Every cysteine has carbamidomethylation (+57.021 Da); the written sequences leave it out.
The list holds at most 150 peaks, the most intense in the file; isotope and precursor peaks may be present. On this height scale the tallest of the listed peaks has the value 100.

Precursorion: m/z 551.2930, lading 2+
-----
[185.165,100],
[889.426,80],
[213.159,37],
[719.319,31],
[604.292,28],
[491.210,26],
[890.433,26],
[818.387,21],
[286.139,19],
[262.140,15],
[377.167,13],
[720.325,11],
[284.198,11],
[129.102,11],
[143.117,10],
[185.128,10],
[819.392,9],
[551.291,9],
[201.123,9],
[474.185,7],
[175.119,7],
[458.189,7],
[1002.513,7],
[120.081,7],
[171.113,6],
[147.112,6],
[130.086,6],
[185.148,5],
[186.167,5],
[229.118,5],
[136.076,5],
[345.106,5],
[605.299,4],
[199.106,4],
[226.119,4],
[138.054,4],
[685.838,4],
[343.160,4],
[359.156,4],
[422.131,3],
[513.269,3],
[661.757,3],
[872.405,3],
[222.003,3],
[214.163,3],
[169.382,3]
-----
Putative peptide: VIAVDINDDK - 99%
Modified residues: none
Formula: C47H80N12O18
Theoretical neutral mass: 1100.5714 Da
Error: +0.1 ppm
Bonds covered: 9 of 9
Precursor neutral mass: 1100.571 Da
Identified fragments: y1-18 (129.10), y1-17 (130.09), internal-AV-28 (143.12), y1 (147.11), internal-AV (171.11), internal-IA (185.13), a2 (185.17), a2+i (186.17), internal-DI-28 (201.12), b2 (213.16), b2+i (214.16), internal-DI (229.12), y2 (262.14), b3 (284.20), internal-AVD (286.14), internal-DIN (343.16), internal-NDD (345.11), y3-18 (359.16), y3 (377.17), internal-DIND (458.19), y4-17 (474.19), y4 (491.21), prec(2+) (551.29), y5 (604.29), y5+i (605.30), y6 (719.32), y6+i (720.33), y7 (818.39), y7+i (819.39), y8-17 (872.41), y8 (889.43), y8+i (890.43), y9 (1002.51)

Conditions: Digested with trypsin. Spectra were recorded on Q Exactive HF using HCD fragmentation.